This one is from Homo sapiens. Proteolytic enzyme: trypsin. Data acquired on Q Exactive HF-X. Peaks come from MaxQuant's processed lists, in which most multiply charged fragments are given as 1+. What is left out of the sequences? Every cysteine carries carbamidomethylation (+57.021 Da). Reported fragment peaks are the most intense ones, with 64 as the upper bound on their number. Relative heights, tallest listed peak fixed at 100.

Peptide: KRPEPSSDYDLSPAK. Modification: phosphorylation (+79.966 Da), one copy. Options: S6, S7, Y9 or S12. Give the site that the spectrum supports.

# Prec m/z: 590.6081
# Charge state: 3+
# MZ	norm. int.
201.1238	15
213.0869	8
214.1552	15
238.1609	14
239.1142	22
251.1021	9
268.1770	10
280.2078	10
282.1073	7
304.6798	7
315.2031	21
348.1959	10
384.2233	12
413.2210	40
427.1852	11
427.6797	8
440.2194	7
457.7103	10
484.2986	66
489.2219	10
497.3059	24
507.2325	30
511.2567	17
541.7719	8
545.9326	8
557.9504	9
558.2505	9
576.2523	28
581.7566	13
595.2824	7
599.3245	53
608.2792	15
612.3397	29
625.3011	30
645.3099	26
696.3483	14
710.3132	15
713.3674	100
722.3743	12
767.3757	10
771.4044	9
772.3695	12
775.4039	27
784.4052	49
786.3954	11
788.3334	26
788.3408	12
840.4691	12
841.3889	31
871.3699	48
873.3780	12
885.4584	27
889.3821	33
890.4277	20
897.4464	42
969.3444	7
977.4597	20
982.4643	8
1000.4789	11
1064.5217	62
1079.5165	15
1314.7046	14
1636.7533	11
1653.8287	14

Fits S12, not Y9: y5 at 595.2824 and y6 at 710.3132. The assignment to S12 agrees with y6 at 710.3132, y7 at 873.3780 and b8 at 897.4464, while the assignment to S7 does not. A modification at S12 accounts for y6 at 710.3132, y7 at 873.3780 and b8 at 897.4464, whereas one at S6 does not. The site turns out to be S12: KRPEPSSDYDLS(+79.97)PAK.

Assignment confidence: 0.99
Peaks accounted for:
897.4464 b8
612.3397 y6-H3PO4
775.4039 y7-H3PO4
497.3059 y5-H3PO4
315.2031 y3
977.4597 y9-H3PO4
890.4277 y8-H3PO4
201.1238 y2-NH3
710.3132 y6
873.3780 y7
384.2233 y4-H3PO4
772.3695 y14-H3PO4^2
268.1770 b2-NH3
348.1959 b6^2
557.9504 precursor-H3PO4^3
595.2824 y5
304.6798 b5^2
440.2194 b8-H2O^2